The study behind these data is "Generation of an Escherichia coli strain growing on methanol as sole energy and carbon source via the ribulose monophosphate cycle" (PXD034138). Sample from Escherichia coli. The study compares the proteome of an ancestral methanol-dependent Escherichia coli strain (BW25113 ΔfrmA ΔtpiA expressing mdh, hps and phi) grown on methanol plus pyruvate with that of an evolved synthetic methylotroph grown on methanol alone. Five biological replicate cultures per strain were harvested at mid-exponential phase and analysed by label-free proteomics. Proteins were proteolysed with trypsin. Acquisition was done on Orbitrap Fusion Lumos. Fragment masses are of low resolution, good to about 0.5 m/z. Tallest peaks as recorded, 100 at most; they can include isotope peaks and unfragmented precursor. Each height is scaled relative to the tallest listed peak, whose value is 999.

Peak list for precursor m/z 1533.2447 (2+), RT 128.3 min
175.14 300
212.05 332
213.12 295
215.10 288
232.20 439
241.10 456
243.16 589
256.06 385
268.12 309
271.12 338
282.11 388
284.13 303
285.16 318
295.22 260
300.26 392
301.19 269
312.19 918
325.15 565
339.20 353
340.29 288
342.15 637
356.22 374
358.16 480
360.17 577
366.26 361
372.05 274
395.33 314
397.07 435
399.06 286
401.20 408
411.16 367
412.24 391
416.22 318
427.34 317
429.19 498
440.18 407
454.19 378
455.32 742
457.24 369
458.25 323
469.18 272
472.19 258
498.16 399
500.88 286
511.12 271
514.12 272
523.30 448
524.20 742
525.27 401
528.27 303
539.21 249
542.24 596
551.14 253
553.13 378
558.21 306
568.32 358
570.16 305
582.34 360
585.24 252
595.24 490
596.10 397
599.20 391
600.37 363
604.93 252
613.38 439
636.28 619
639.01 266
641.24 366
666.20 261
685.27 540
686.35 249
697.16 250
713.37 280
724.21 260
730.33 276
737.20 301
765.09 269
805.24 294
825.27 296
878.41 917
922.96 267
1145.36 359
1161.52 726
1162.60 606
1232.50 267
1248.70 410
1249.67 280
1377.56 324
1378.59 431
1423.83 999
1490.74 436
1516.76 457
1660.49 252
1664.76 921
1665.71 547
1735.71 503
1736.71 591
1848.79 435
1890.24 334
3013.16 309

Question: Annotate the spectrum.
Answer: 175.14 y1 +R, 232.20 y2 +G, 360.17 y3 +Q, 523.30 y4 +Y, 636.28 y5 +L, 878.41 y7 +IE, 1161.52 y10 +PGE, 1248.70 y11 +S, 1377.56 y12 +E, 1664.76 y15 +GTE, 1735.71 y16 +A, 1848.79 y17 +L, 256.06 b3 +AIA, 455.32 b6 +AGA, 542.24 b7 +S, 613.38 b8 +A, 215.10 y2-17, 342.15 y3-18, 366.26 b5-18, 524.20 b7-18, 595.24 b8-18, 825.27 b10-18, 356.22 a5, 514.12 a7, 585.24 a8, 1162.60 y10 iso1, 1249.67 y11 iso1, 1665.71 y15 iso1, 1736.71 y16 iso1

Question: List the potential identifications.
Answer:
#1 AIAAGASAVMVGSMLAGTEESPGEIELYQGR [99%]

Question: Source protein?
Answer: Inosine-5'-monophosphate dehydrogenase (guaB, P0ADG8), residues 350 to 380.

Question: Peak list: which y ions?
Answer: y1, y2, y3, y4, y5, y7, y10, y11, y12, y15, y16 and y17.

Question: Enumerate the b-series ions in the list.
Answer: b3, b6, b7 and b8.

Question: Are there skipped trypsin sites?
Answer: None present.